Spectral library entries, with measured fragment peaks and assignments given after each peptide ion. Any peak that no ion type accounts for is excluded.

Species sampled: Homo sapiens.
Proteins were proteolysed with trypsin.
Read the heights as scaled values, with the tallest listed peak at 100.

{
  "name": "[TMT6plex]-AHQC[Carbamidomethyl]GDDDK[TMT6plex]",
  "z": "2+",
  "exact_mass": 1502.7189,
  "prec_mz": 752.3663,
  "ions": [[110.07,12.0,"immonium H"],[230.17,100.0,"whole tag"],[273.21,19.2,"a1"],[301.21,19.0,"b1"],[376.28,60.6,"y1"],[438.27,20.7,"b2"],[491.30,18.5,"y2"],[606.33,17.6,"y3"]]
}
Assignment confidence: high, 99%

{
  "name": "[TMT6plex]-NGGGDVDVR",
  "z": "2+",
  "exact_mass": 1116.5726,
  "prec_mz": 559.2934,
  "ions": [[112.09,2.8,"immonium R-NH3"],[158.09,3.7,"y1-NH3"],[175.12,30.5,"y1"],[230.17,33.8,"whole tag"],[257.16,8.8,"y2-NH3"],[274.19,100.0,"y2"],[344.21,4.9,"b1"],[630.30,24.5,"b5"],[844.40,22.8,"b7"]]
}
Assignment confidence: high, 98%

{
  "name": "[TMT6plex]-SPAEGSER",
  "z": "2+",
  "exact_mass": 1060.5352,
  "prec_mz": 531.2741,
  "ions": [[102.05,18.4,"immonium E"],[112.09,15.0,"immonium R-NH3"],[158.09,15.9,"y1-NH3"],[169.10,8.9,"internal PA"],[175.12,91.0,"y1"],[230.17,100.0,"whole tag"],[289.21,31.7,"a1"],[304.16,7.7,"y2"],[317.20,59.5,"b1"],[448.22,40.6,"y4"],[485.29,8.4,"b3"],[614.33,11.8,"b4"],[671.36,9.1,"b5"],[745.35,47.3,"y7"],[758.39,16.7,"b6"]]
}
Assignment confidence: high, 99%